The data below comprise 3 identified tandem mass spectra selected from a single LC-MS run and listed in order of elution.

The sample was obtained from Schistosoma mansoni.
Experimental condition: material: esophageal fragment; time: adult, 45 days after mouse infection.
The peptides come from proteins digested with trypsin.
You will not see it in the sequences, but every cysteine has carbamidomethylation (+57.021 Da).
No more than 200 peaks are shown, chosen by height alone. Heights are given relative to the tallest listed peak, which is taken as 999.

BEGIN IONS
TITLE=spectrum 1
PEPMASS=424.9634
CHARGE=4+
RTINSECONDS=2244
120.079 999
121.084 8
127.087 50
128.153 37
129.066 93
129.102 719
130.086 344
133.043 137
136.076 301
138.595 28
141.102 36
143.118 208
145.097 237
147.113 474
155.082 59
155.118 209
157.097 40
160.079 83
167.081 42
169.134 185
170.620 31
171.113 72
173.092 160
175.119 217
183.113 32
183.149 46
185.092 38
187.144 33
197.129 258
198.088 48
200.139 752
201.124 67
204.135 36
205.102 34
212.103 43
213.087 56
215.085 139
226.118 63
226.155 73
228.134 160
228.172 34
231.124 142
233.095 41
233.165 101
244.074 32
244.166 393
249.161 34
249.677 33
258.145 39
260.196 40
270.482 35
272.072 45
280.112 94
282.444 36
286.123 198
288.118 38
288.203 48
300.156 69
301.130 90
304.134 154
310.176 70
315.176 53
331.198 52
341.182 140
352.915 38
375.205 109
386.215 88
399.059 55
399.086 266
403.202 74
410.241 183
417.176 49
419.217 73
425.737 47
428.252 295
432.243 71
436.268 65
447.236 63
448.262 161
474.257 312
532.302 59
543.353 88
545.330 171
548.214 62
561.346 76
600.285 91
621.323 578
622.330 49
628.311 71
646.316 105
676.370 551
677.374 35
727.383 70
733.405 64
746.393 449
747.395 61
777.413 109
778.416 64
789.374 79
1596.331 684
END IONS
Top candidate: MTAVQCFIGNKHYK
Confidence: 0.99
PTMs: only the fixed ones | Monoisotopic mass: 1695.8225 Da | Cleavages seen: 7 of 13
Identified fragments:
120.079  imm(F)
129.102  y1-H2O
130.086  y1-NH3
133.043  imm(C(cam))
136.076  imm(Y)
147.113  y1
205.102  a2
215.085  b2-H2O
233.095  b2
286.123  b3-H2O
304.134  b3
310.176  y2
375.205  a4
403.202  b4
447.236  y3
746.393  y6
747.395  y6 M+1

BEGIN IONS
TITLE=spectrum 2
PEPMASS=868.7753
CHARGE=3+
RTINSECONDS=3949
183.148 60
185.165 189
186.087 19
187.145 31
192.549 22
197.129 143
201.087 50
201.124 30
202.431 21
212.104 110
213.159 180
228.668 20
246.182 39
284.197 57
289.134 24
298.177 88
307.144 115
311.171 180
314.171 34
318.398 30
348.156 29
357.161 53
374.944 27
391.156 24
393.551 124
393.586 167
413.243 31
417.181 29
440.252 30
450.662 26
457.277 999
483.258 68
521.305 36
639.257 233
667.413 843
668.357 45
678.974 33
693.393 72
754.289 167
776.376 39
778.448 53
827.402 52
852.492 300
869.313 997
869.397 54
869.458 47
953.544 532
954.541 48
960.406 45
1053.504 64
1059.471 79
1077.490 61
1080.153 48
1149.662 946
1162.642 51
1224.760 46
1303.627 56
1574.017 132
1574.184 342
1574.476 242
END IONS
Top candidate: VLAEFSMDTTLSCPVTGQPLPNVK
Confidence: 0.90
PTMs: only the fixed ones | Monoisotopic mass: 2603.2975 Da | Cleavages seen: 9 of 23 | Source protein: Hemicentin-1 (A0A5K4FDL1)
Identified fragments:
185.165  a2
186.087  internal GQ
197.129  internal PV
201.087  internal AE
201.124  internal LS
212.104  internal PN
213.159  b2
246.182  y2
284.197  b3
298.177  internal PVT
311.171  internal PNV
314.171  internal LAE
348.156  internal AEF
357.161  internal CPV
413.243  b4
440.252  y4-NH3
457.277  y4
483.258  internal PVTGQ
521.305  internal PLPNV
667.413  y6
778.448  y7-NH3
852.492  y8
953.544  y9
954.541  y9 M+1
1077.490  b10-H2O
1149.662  y11

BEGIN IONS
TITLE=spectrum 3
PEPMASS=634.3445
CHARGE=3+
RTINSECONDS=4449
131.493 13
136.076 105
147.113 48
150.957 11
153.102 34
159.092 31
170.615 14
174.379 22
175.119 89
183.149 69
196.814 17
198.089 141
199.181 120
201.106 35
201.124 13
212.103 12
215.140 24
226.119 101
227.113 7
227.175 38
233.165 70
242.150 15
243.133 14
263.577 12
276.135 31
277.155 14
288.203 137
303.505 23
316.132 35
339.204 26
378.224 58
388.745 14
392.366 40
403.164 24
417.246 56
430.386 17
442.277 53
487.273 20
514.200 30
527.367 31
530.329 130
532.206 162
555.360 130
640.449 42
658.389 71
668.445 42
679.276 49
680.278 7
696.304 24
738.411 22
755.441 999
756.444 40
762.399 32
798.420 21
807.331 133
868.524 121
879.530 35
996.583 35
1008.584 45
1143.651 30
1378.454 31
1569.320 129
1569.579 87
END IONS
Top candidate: LLPMSSEFQLPQIELR
Confidence: 0.99
PTMs: none | Monoisotopic mass: 1900.0128 Da | Cleavages seen: 10 of 15
Identified fragments:
175.119  y1
199.181  a2
215.140  internal IE-CO
226.119  internal PQ
227.175  b2
242.150  internal QL
243.133  internal IE
276.135  internal FQ
288.203  y2
316.132  internal PMS
339.204  internal QLP
378.224  y6²⁺
403.164  internal PMSS
417.246  y3
530.329  y4
532.206  internal PMSSE
658.389  y5
679.276  internal PMSSEF
680.278  internal PMSSEF M+1
738.411  y6-NH3
755.441  y6
756.444  y6 M+1
868.524  y7
996.583  y8
1143.651  y9